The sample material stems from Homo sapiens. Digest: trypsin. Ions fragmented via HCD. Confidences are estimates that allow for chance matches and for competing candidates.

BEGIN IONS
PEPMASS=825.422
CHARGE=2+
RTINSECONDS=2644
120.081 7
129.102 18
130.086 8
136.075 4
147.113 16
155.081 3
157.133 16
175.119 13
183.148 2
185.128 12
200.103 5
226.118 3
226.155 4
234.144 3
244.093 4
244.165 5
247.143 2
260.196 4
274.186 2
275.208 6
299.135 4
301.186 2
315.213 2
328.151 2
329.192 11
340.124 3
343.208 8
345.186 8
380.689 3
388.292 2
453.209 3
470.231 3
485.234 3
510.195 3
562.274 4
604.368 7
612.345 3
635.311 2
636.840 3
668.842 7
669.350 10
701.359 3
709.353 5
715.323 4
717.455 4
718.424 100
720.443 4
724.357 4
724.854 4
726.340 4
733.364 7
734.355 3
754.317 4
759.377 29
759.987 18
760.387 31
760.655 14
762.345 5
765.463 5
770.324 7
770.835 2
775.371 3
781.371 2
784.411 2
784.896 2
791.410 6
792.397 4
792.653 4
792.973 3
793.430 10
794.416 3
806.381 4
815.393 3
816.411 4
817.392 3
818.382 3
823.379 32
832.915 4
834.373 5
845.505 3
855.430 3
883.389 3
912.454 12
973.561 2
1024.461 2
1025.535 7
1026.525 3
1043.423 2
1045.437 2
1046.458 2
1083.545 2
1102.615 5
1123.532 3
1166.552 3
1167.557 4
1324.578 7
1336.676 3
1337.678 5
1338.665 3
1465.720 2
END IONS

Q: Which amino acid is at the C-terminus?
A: The residue is lysine (K).

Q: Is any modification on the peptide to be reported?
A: Yes, the peptide carries oxidation on M5.

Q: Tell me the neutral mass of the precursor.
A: With 1.00728 as the proton mass, (m/z − 1.00728) × 2 = 1648.829 Da.

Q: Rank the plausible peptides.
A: AIESM(+15.99)EQQLSELKK - very strong, 99%

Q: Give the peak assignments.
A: {"y1+ +K": 147.11, "y2+ +K": 275.21, "y3+ +L": 388.29, "y5+ +SE": 604.37, "y6+ +L": 717.46, "y7+ +Q": 845.51, "y8+ +Q": 973.56, "y9+ +E": 1102.62, "y11+ +SM(+15.99)": 1336.68, "y11++": 668.84, "y12+ +E": 1465.72, "y12++": 733.36, "b2+ +AI": 185.13, "y1-H2O+": 129.10, "y1-NH3+": 130.09, "y11-CH4SO++": 636.84, "y12-H2O++": 724.36, "y12-NH3++": 724.85, "a2+": 157.13, "precursor-CH4SO++": 793.43, "precursor-H2O++": 816.41, "y11+ isotope": 1337.68}